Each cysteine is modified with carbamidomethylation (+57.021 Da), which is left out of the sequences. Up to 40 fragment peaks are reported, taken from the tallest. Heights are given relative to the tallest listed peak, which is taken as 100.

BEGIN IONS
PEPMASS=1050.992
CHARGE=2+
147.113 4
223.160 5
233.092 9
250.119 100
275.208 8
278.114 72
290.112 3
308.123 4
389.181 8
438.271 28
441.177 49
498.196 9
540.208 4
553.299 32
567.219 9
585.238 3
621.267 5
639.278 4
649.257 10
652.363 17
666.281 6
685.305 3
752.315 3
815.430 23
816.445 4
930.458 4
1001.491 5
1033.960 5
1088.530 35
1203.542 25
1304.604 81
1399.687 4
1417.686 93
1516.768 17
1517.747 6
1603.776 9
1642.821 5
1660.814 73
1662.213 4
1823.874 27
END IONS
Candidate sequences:
1. NYYGSVLTDSADYVDYKK (confidence 0.99)
Modified residues: none | Elemental formula: C95H137N21O33 | Share of listed intensity explained: 87% | Bonds covered: 15 of 17 | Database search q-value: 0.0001 | Organism: Nitrososphaera viennensis | Measured neutral mass: 2099.969 Da | Order taken from the database: N1-Y2, T8-D9
Ions assigned:
- y1, 147.113
- a2, 250.119
- y2, 275.208
- b2, 278.114
- internal-YGS-18, 290.112
- internal-YGS, 308.123
- y3, 438.271
- b3, 441.177
- b4, 498.196
- y4, 553.299
- b5-18, 567.219
- b5, 585.238
- y5, 652.363
- y6, 815.430
- y7, 930.458
- y8, 1001.491
- y9, 1088.530
- y11, 1304.604
- y12-18, 1399.687
- y12, 1417.686
- y13, 1516.768
- y14, 1603.776
- y15, 1660.814
- y16, 1823.874

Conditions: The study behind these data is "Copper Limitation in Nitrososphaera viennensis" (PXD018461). Sample organism: Nitrososphaera viennensis EN76. Conditions of this sample: strain: EN76; material: cells; treatment: copper limitation (TETA chelator); time: 13 days; extract: TRIzol protein extract. Proteolysis: trypsin. Instrument used: Q Exactive Plus. Fragments with a clear isotope pattern were recalculated as singly charged ions.